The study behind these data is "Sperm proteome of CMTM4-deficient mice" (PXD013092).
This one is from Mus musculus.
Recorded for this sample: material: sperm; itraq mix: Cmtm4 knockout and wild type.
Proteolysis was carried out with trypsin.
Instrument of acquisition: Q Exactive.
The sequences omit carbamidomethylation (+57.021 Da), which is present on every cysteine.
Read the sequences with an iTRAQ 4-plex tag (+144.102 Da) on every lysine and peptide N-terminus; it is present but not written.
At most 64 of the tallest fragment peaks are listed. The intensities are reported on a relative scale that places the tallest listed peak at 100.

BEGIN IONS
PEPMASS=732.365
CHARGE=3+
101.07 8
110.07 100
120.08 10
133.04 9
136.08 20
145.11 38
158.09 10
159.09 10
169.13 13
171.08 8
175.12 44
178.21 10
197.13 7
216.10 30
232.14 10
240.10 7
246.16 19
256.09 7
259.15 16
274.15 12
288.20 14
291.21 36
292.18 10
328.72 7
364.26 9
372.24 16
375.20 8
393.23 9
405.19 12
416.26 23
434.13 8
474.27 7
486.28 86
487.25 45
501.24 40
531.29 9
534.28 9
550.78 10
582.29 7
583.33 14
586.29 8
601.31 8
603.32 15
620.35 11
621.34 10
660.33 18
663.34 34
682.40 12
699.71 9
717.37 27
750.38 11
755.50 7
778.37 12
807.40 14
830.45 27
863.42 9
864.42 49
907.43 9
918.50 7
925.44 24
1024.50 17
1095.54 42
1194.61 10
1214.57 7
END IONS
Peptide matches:
1. FLSEEGGHVAVFDATNTTR (confidence 0.99)
Formula: C93[13C]3H147N26[15N]O32 | Share of listed intensity explained: 47% | Source protein: 6-phosphofructo-2-kinase/fructose-2,6-bisphosphatase 4 (Pfkfb4, Q6DTY7) | Taxon: Mus musculus | Measured neutral mass: 2194.073 Da
Peak annotations: 110.07 is H immonium, 120.08 is F immonium, 145.11 is intact tag, 158.09 is y(1)-NH3, 175.12 is y(1), 216.10 is internal TN, 292.18 is b(1), 501.24 is b(8) 2+, 550.78 is b(9) 2+, 586.29 is b(10) 2+, 603.32 is b(4)-H2O, 621.34 is b(4), 663.34 is y(6), 750.38 is b(5), 778.37 is y(7), 807.40 is b(6), 864.42 is b(7), 907.43 is y(8)-H2O, 925.44 is y(8), 1024.50 is y(9), 1095.54 is y(10), 1194.61 is y(11)